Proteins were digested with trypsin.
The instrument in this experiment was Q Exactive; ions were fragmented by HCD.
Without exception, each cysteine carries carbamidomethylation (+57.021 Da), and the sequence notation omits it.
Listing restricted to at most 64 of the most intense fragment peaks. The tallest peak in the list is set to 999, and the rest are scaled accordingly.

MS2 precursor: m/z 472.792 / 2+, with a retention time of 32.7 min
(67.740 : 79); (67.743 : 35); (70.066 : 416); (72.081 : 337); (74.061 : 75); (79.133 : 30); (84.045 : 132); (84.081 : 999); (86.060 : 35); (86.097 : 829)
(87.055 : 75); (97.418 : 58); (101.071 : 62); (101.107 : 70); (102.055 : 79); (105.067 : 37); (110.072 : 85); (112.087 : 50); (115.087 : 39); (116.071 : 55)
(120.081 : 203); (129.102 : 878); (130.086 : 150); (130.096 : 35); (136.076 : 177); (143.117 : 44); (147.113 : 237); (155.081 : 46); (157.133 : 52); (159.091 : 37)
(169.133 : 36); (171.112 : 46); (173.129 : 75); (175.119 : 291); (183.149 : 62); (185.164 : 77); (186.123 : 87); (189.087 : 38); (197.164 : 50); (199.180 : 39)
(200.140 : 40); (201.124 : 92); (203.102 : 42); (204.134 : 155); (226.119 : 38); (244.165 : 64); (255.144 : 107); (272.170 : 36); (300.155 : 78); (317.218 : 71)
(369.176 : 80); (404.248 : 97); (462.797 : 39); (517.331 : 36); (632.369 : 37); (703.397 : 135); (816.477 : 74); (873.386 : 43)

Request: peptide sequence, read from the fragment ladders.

Precursor m/z = 472.792, charge = 2+, neutral mass = 943.569 Da.

y series, read from the C-terminus, beginning at water plus a proton (19.018):
y1 147.113: +128.095 = K
y2 204.134: +57.021 = G
y3 317.218: +113.084 = L/I
y4 404.248: +87.030 = S
y5 517.331: +113.083 = L/I
y6 632.369: +115.038 = D
y7 703.397: +71.028 = A
y8 816.477: +113.080 = L/I
Interval from the last y ion to the full peptide (MH+): 128.10 = K

The sequence assigned to this spectrum is KLADISLGK, and its computed mass is 943.570 Da. The mass differences alone cannot distinguish L from I.

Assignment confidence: confident
Fragment ions: [(84.081, "imm(K-NH3)"), (86.097, "imm(L/I)"), (101.107, "a1"), (129.102, "y1-H2O"), (130.086, "y1-NH3"), (147.113, "y1"), (186.123, "y2-H2O"), (204.134, "y2"), (300.155, "internal LAD"), (317.218, "y3"), (404.248, "y4"), (517.331, "y5"), (632.369, "y6"), (703.397, "y7"), (816.477, "y8")]